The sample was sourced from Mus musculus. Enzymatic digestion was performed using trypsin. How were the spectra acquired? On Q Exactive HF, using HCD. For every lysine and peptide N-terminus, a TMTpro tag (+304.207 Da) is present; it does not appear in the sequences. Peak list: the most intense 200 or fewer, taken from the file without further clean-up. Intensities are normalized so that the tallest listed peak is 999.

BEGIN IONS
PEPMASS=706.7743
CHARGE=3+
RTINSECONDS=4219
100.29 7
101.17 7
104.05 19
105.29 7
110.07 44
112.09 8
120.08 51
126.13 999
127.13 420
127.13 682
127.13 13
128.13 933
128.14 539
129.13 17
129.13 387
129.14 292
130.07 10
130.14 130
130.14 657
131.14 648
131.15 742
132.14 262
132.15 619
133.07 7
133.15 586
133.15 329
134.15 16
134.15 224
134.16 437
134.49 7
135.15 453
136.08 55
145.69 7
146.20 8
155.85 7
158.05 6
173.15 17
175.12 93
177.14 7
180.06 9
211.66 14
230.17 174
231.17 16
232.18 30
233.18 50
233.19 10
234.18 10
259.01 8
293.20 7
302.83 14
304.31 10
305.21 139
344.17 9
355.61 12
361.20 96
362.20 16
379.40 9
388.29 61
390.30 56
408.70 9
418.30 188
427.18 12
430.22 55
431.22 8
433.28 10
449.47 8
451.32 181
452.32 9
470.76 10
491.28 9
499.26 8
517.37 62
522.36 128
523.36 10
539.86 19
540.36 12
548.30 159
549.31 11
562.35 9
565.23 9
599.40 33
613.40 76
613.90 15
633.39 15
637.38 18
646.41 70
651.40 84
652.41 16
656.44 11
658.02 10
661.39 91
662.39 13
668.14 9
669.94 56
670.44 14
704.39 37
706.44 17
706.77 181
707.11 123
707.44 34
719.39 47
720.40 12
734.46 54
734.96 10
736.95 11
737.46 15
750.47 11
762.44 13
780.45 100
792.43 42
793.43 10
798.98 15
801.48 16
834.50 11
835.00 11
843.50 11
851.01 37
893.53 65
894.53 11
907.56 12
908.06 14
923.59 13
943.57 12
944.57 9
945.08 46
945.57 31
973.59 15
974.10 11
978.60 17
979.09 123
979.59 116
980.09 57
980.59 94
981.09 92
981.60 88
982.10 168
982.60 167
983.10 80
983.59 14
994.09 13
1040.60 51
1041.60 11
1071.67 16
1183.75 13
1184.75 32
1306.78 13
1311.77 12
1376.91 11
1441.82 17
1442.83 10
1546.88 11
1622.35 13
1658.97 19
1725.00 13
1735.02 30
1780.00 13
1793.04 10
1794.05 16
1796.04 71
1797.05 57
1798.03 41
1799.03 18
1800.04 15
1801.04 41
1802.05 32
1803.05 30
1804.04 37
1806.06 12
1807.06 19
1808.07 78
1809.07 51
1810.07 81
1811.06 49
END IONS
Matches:
1. LVEKFLEEAK (confidence 99%)
Chemical formula: C80[13C]21H167N15[15N]6O26; Calculated monoisotopic mass: 2117.2918 Da; Precursor mass error: +4.4 ppm; Intensity explained: 76%; Order not shown by the fragments: none
Fragment matches: 120.08 immonium F | 126.13 reporter | 127.13 reporter | 127.13 reporter | 127.13 reporter | 128.13 reporter | 128.14 reporter | 129.13 reporter | 129.13 reporter | 129.14 reporter | 130.14 reporter | 130.14 reporter | 131.14 reporter | 131.15 reporter | 132.14 reporter | 132.15 reporter | 133.15 reporter | 133.15 reporter | 134.15 reporter | 134.15 reporter | 134.16 reporter | 135.15 reporter | 305.21 intact tag | 390.30 a1 | 418.30 b1 | 451.32 y1 | 452.32 y1 isotope | 517.37 b2 | 522.36 y2 | 523.36 y2 isotope | 539.86 b4++ | 540.36 b4++ isotope | 613.40 b5++ | 613.90 b5++ isotope | 633.39 y3-H2O | 646.41 b3 | 651.40 y3 | 652.41 y3 isotope | 669.94 b6++ | 670.44 b6++ isotope | 706.77 prec+++ | 707.11 prec+++ isotope | 707.44 prec+++ 2nd isotope | 734.46 b7++ | 734.96 b7++ isotope | 736.95 y7++ | 737.46 y7++ isotope | 762.44 y4-H2O | 780.45 y4 | 798.98 b8++ | 801.48 y8++ | 834.50 b9++ | 835.00 b9++ isotope | 851.01 y9++ | 893.53 y5 | 894.53 y5 isotope | 1040.60 y6 | 1041.60 y6 isotope